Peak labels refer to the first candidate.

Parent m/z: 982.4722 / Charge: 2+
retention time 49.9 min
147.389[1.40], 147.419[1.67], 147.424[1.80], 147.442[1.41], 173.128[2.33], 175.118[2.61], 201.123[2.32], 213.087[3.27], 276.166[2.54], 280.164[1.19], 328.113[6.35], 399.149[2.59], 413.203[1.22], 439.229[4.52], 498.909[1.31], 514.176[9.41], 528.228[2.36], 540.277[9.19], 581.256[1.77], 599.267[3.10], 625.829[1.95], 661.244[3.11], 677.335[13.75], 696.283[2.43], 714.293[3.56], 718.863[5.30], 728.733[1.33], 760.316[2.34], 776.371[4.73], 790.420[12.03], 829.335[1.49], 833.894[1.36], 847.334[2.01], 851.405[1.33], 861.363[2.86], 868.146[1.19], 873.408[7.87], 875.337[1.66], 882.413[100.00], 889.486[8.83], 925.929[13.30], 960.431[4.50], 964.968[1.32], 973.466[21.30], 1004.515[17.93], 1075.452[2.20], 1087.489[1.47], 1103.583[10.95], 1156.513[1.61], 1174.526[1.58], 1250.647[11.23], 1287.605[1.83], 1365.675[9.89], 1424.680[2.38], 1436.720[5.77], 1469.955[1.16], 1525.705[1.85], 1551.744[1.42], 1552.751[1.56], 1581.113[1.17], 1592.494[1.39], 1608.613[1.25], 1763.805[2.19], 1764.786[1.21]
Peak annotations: 175.118 = y1, 276.166 = y2, 439.229 = y3, 540.277 = y4, 677.335 = y5, 790.420 = y6, 889.486 = y7, 1004.515 = y8, 1103.583 = y9, 1250.647 = y10, 625.829 = y10 2+, 1365.675 = y11, 1436.720 = y12, 718.863 = y12 2+, 1551.744 = y13, 776.371 = y13 2+, 833.894 = y14 2+, 1763.805 = y15, 882.413 = y15 2+, 925.929 = y16 2+, 201.123 = b2, 413.203 = b4, 528.228 = b5, 599.267 = b6, 714.293 = b7, 861.363 = b8, 960.431 = b9, 1075.452 = b10, 1174.526 = b11, 1287.605 = b12, 1424.680 = b13, 1525.705 = b14, 873.408 = y15-H2O 2+, 280.164 = b3-H2O, 581.256 = b6-H2O, 696.283 = b7-H2O, 1156.513 = b11-H2O, 173.128 = a2, 973.466 = p-H2O 2+, 213.087 = int. PD, 328.113 = int. PDD, 399.149 = int. PDDA, 514.176 = int. PDDAD, 661.244 = int. PDDADF, 1552.751 = y13 isotope
Best hit: LSPDDADFVDVLHTYTR
Match confidence: 99%
PTMs: none | Elemental formula: C87H130N22O30 | Precursor mass error: -1.3 ppm | Share of listed intensity explained: 92% | Bonds covered: 16 of 16 | Precursor neutral mass: 1962.930 Da | Stretches of unproven order: none

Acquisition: Conditions of this sample: run type: standard. For these spectra the fragmentation method was HCD. Source: synthetic peptides.